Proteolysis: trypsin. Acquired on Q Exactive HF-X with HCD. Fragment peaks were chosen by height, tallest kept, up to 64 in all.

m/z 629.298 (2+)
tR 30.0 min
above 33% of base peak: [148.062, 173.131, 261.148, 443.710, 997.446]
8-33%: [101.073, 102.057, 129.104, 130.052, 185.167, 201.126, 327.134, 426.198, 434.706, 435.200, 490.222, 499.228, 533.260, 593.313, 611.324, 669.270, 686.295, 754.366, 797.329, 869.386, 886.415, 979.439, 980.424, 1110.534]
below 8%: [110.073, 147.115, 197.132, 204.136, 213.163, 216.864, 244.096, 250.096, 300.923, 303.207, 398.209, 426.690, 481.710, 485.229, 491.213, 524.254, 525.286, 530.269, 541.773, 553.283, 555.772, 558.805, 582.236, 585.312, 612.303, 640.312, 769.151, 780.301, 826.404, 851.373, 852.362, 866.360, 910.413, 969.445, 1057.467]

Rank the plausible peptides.
SLTNHSNDQIE - high, 99%

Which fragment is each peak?
101.073 → imm Q
102.057 → imm E
110.073 → imm H
130.052 → y1-H2O
148.062 → y1
173.131 → a2
201.126 → b2
244.096 → internal DQ
261.148 → y2
398.209 → b4-H2O
435.200 → b8 2+
490.222 → b9-H2O 2+
499.228 → b9 2+
525.286 → a5
553.283 → b5
555.772 → b10 2+
640.312 → b6
851.373 → b8-H2O
852.362 → b8-NH3
869.386 → b8
969.445 → a9
979.439 → b9-H2O
980.424 → b9-NH3
997.446 → b9
1057.467 → y9
1110.534 → b10

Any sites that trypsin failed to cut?
No missed sites.

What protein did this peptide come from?
Bifunctional lysylphosphatidylglycerol flippase/synthetase MprF (mprF, A0AAW9K4I0, Carnobacterium maltaromaticum), residues 847 to 857.

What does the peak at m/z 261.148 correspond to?
The peak at m/z 261.148 is the ion y2, which here means the last 2 residues (IE), charge 1+.

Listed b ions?
b2, b5, b6, b8, b9 and b10.